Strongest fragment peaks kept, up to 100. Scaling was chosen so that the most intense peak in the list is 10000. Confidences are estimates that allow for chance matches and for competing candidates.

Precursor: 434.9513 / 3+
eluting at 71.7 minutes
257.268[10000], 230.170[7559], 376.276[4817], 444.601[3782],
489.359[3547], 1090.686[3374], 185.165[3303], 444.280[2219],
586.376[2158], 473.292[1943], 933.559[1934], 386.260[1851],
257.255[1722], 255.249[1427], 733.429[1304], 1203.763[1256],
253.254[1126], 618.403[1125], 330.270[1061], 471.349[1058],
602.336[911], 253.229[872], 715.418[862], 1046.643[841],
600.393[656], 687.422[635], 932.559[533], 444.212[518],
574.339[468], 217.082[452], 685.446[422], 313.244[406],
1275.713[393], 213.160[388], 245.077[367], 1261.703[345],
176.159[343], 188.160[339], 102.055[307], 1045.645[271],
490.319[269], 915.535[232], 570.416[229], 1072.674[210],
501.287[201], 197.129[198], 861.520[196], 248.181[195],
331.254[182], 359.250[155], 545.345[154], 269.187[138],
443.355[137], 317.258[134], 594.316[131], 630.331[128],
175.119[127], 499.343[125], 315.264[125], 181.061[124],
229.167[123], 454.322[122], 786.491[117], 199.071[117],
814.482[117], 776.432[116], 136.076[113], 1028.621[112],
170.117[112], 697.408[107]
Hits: {"VLK(tmt)DELK(tmt)": 0.99}
PTMs: a TMT 6/10/11-plex tag on K3 and a TMT 6/10/11-plex tag on K7
Bond coverage: 6 of 6
Stretches of unproven order: none
Labelled peaks: 102.055: imm E, 185.165: a2, 213.160: b2, 230.170: whole tag, 359.250: y1-NH3, 376.276: y1, 471.349: y2-H2O, 489.359: y2, 570.416: b3, 586.376: LK(tmt)D internal, 600.393: y3-H2O, 602.336: K(tmt)DE internal, 618.403: y3, 685.446: b4, 715.418: y4-H2O, 733.429: y4, 786.491: a5, 814.482: b5, 1072.674: y5-H2O, 1090.686: y5, 1203.763: y6

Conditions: Species sampled: Mytilus galloprovincialis. Sample details: material: oocytes; multiplexed conditions: seawater control, DMSO 1.5 M, ethylene glycol 1.5 M, each cryoprotectant with flash freezing or monitored slow freezing; fraction: 3. The protease used was trypsin. The instrument used was LTQ Orbitrap Elite.